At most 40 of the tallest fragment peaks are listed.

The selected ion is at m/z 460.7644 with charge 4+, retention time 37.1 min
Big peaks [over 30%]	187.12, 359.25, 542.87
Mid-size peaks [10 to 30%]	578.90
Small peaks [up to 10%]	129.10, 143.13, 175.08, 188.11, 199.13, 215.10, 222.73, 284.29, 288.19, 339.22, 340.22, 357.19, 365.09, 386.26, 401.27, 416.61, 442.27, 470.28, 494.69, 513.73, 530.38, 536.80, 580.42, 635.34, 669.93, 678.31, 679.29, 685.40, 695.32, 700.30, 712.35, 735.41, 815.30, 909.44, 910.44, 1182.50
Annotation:
175.08: y1
288.19: y2
222.73: y3++
359.25: y6++
416.61: y7++
494.69: y9++
530.38: y10++
578.90: y11++
386.26: y11+++
635.34: y12++
513.73: y14+++
542.87: y15+++
580.42: y16+++
215.10: b2
401.27: b4
909.44: b9
815.30: y7-NH3
187.12: a2
910.44: b9 M+1
Match: TLSVK[+42.0106]IPAGVDTGDRIR (strong, 85%); alternatively something unlisted (very weak, 15%)
Modifications: acetylation on K5; Monoisotopic mass: 1839.0214 Da; Precursor error: +3.8 ppm; Backbone bonds with an ion: 14 of 16; Measured neutral mass: 1839.028 Da; Order not shown by the fragments: T12-D14

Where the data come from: Enzyme: trypsin. The mass spectrometer used was Orbitrap Fusion, with HCD as the fragmentation method. Fragments were measured at unit resolution, so match them within 0.5 m/z.